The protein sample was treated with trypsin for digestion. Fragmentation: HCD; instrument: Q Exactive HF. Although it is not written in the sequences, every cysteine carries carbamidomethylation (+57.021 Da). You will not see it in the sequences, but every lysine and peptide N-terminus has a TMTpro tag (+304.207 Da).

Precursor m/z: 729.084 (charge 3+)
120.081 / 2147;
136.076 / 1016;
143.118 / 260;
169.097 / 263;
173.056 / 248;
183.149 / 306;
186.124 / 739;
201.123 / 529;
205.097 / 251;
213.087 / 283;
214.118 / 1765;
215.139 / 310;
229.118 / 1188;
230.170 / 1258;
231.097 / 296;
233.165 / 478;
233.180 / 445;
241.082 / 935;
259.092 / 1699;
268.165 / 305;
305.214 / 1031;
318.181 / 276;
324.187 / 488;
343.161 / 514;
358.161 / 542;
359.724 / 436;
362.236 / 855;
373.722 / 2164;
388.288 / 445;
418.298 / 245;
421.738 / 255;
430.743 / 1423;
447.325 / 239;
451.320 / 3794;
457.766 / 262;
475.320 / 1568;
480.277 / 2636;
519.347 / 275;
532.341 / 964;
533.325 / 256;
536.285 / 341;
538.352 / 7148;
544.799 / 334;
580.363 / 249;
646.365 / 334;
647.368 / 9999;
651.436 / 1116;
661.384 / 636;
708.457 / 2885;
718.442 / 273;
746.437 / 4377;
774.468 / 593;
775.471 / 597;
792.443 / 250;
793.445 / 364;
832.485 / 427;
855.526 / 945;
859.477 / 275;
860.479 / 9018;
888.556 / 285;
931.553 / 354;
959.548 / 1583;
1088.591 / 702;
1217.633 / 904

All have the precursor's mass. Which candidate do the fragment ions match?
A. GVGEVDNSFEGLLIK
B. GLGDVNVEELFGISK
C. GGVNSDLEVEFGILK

B; GLGDVNVEELFGISK. Matched b and y ion counts: 4 for A, 14 for B and 2 for C.

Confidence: 0.99
Annotated peaks: y1 = 451.320, y2 = 538.352, y3 = 651.436, y4 = 708.457, y5 = 855.526, b1 = 362.236, b2 = 475.320, b3 = 532.341, b4 = 647.368, b5 = 746.437, b6 = 860.479, b7 = 959.548, b8 = 1088.591, b9 = 1217.633, a2 = 447.325, a5 = 718.442, a6 = 832.485, a7 = 931.553, internal GD = 173.056, internal VN-CO = 186.124, internal IS = 201.123, internal FG = 205.097, internal VN = 214.118, internal VE = 229.118, internal EE-CO = 231.097, internal EE-H2O = 241.082, internal EE = 259.092, internal LFG = 318.181, internal NVE = 343.161, internal VEE = 358.161, Imm-F = 120.081, tag ion = 305.214